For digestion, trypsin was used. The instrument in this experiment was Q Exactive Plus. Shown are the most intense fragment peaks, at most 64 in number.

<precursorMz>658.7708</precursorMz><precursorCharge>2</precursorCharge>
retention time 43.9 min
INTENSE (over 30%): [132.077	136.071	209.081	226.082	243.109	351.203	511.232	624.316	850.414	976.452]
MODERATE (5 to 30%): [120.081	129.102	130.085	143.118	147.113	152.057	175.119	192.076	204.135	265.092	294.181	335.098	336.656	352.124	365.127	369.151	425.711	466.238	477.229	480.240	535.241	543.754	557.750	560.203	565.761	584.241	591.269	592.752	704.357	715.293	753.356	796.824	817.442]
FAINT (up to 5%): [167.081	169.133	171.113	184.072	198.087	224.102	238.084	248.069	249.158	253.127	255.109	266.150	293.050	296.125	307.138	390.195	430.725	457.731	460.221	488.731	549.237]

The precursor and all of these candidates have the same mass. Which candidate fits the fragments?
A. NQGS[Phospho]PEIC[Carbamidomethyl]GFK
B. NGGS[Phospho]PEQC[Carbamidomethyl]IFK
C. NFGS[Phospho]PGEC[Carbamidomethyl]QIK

Answer: A (NQGS[Phospho]PEIC[Carbamidomethyl]GFK). b and y ions with a match: 9 for A, 2 for B and 1 for C.

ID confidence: 99%
Identified fragments:
y1	147.113
y2	294.181
y3	351.203
y4	511.232
y5	624.316
y6	753.356
y7	850.414
y7 2+	425.711
b2	243.109
y1-H2O	129.102
y1-NH3	130.085
y8-H3PO4 2+	460.221
y9-H3PO4	976.452
y9-H3PO4 2+	488.731
b2-NH3	226.082
b4-H3PO4	369.151
int. C[Carbamidomethyl]GF	365.127
immonium F	120.081